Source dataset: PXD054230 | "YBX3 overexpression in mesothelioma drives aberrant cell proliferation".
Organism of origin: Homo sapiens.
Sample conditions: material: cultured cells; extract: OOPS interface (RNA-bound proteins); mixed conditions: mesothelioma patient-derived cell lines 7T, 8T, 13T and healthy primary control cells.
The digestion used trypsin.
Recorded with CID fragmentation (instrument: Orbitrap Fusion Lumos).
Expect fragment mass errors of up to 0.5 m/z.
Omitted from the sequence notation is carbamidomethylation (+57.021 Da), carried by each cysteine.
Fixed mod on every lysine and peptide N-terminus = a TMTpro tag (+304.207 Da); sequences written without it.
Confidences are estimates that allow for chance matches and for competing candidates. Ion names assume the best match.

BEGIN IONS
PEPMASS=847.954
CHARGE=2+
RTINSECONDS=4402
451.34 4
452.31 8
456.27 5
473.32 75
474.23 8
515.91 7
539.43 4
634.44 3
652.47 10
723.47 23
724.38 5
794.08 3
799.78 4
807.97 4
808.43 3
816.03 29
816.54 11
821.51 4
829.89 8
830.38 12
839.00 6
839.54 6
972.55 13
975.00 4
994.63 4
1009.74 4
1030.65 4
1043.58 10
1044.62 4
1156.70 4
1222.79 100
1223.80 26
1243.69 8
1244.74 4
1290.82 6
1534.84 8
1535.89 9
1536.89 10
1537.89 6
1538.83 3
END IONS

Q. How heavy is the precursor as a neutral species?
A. Computed: 1693.893 Da. Method: (m/z − 1.00728) × 2.

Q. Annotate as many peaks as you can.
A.
  1222.79 b_9
  473.32 y_4
  1223.80 b_9 M+1
  723.47 b_4
  972.55 y_9
  1043.58 y_10
  652.47 b_3
  1243.69 y_12
  452.31 b_1
  474.23 y_4 M+1
  839.00 parent-H2O^2
  724.38 b_4 M+1
  456.27 y_4-NH3
  1244.74 y_12 M+1
  539.43 b_2
  994.63 b_7
  1044.62 y_10 M+1
  1156.70 y_11
  634.44 b_3-H2O

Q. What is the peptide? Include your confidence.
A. FSIAPSSLDPSNR (confident)

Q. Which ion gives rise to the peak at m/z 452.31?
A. Peak at m/z 452.31, assigned b_1: the first residue (F), charge 1+.